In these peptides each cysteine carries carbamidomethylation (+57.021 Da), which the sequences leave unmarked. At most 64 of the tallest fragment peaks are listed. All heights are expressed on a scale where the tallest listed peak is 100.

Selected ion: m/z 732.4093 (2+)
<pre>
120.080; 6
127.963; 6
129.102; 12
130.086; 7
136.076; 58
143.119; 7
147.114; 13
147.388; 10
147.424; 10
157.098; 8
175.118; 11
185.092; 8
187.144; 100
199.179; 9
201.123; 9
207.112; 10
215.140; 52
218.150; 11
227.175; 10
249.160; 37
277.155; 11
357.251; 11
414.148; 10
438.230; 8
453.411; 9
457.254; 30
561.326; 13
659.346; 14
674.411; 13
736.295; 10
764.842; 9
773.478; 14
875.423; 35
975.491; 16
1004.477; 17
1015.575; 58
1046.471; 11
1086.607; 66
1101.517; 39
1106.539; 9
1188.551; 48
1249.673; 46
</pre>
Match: TIYAGNAVLTLEAK (99%)
Chemical formula: C66H110N16O21
Theoretical neutral mass: 1462.8031 Da
Error: +0.6 ppm
Share of listed intensity explained: 58%
Backbone bonds with an ion: 8 of 13
From protein: Electron transfer flavoprotein subunit alpha (LOC113501681, A0A7E5WDD3)
Species: Trichoplusia ni
Observed mass: 1462.804 Da
Peak identities:
y_1 147.114
y_2 218.150
y_5 561.326
y_6 674.411
y_7 773.478
y_10 1015.575
y_11 1086.607
y_12 1249.673
b_2 215.140
y_1-H2O 129.102
y_1-NH3 130.086
y_2-NH3 201.123
a_2 187.144
internal IY-CO 249.160
internal IY 277.155
imm. Y 136.076

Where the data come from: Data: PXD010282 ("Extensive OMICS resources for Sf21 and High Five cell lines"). The study covers Spodoptera frugiperda and Trichoplusia ni. Sample details: strain: High Five; material: cells; extract: tryptic peptides, high pH reversed-phase prefractionated; method: MaxQuant Andromeda peak list, HCD FTMS. Enzyme used for proteolysis: trypsin. Where isotope peaks gave a fragment's charge, it was converted to its singly charged m/z.